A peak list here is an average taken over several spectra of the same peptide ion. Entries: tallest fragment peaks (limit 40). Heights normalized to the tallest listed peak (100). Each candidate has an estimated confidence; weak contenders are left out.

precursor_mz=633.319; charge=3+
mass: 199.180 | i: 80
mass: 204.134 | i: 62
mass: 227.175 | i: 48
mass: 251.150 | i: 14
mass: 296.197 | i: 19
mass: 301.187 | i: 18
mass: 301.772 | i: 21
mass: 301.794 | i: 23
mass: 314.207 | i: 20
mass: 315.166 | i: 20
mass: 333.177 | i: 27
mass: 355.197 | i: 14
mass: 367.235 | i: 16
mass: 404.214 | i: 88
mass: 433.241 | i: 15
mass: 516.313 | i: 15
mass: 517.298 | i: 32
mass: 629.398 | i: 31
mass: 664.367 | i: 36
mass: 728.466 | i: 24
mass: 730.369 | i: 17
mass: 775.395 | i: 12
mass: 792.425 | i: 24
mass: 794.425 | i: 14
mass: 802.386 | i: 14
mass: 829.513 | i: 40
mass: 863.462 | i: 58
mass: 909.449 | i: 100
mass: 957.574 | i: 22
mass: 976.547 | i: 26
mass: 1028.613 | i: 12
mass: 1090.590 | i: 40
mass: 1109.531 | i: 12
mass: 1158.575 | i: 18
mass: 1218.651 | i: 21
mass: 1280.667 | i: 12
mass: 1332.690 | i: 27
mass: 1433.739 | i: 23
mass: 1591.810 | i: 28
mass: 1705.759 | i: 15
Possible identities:
1. IIS(+79.97)ATNQNLAQFIAEGK: 65%
2. IISAT(+79.97)NQNLAQFIAEGK: 35%
Positional isomers that this scan does not fully resolve.
Source protein: Putative uric acid sigma-54-dependent transcriptional regulator UacR (uacR, Q46802) | Location: 409-425
Peak labels (best match): {"a2+": 199.180, "y2+": 204.134, "b2+": 227.175, "b3-H3PO4+": 296.197, "y3-H2O+": 315.166, "y3+": 333.177, "b4-H3PO4+": 367.235, "y4+": 404.214, "y5+": 517.298, "y6+": 664.367, "y7-NH3+": 775.395, "y7+": 792.425, "y8+": 863.462, "y9+": 976.547, "y10+": 1090.590, "y11+": 1218.651, "y12+": 1332.690, "y13+": 1433.739}

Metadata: The sample derives from Escherichia coli. Fragmentation technique: HCD.